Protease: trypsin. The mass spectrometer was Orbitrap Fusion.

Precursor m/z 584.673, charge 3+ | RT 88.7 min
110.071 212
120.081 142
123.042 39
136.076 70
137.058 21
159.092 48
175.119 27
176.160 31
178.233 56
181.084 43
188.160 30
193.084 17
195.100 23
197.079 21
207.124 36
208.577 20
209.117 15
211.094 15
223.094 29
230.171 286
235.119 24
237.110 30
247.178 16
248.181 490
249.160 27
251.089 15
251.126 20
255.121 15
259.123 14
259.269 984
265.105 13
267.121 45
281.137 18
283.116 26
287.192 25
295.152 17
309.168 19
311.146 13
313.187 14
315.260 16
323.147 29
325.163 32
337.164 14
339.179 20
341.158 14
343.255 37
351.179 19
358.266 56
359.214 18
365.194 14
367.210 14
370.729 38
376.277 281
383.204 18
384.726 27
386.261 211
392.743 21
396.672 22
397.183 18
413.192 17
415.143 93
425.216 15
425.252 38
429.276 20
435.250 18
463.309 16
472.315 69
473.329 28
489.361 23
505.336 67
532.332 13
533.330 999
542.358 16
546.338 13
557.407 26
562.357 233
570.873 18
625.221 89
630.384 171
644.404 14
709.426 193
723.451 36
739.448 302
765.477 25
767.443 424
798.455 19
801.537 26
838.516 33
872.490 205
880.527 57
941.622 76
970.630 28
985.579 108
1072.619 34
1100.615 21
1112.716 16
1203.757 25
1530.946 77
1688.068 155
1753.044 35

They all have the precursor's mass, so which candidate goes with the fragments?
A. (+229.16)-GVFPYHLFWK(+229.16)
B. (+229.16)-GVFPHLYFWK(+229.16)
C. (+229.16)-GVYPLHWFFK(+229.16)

Result: B, (+229.16)-GVFPHLYFWK(+229.16). In terms of matched b and y ions, the counts are 7 for A, 11 for B and 3 for C.

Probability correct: 99%
Labelled peaks: b3 533.33 | b5 767.44 | a5 739.45 | tag ion 230.17 | y1 376.28 | y2 562.36 | imm(H) 110.07 | b2 386.26 | y4 872.49 | y3 709.43 | b4 630.38 | imm(F) 120.08 | y5 985.58 | imm(Y) 136.08 | a3 505.34 | b6 880.53 | a2 358.27 | imm(W) 159.09 | int(PH-CO) 207.12 | b1 287.19 | int(PH) 235.12